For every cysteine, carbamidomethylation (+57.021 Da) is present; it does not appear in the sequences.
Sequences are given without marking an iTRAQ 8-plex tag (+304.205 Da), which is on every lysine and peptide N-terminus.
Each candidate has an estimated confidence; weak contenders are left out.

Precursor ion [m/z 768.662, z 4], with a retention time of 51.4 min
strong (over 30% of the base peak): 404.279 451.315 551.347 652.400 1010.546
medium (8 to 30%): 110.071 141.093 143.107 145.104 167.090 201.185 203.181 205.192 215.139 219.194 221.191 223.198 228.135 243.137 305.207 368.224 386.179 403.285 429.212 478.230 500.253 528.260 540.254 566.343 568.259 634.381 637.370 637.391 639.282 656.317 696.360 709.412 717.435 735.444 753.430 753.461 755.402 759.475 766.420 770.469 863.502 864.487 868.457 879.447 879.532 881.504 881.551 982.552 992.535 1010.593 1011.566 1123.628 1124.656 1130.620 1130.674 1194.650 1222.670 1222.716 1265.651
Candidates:
1. VFTTQELVQAFTHAPAM(+15.99)LEADK 99%
Elemental formula: C124[13C]14H219N33[15N]2O41S
Calculated monoisotopic mass: 3070.6259 Da
Share of listed intensity explained: 54%
Bond coverage: 14 of 21
Protein: Activator of Hsp90 ATPase AHSA1-like N-terminal domain-containing protein (AHSA1, A0ABI7ZSU1)
Residues: 225-246
Species: Felis catus
Measured neutral mass: 3070.619 Da
Assignments: 451.32 = y1, 566.34 = y2, 637.39 = y3, 766.42 = y4, 1194.65 = y8, 1265.65 = y9, 404.28 = b1, 551.35 = b2, 652.40 = b3, 753.43 = b4, 881.50 = b5, 1010.55 = b6, 1123.63 = b7, 1222.72 = b8, 634.38 = b3-H2O, 735.44 = b4-H2O, 863.50 = b5-H2O, 864.49 = b5-NH3, 992.54 = b6-H2O, 982.55 = a6, 228.14 = internal-VQ, 386.18 = internal-FTH, 429.21 = internal-PAM(+15.99)L, 478.23 = internal-FTTQ, 110.07 = imm. H

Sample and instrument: The sample is from Felis catus. Sample details: time: 7 days post-infection. The peptides result from digestion with trypsin. Which instrument? TripleTOF 5600.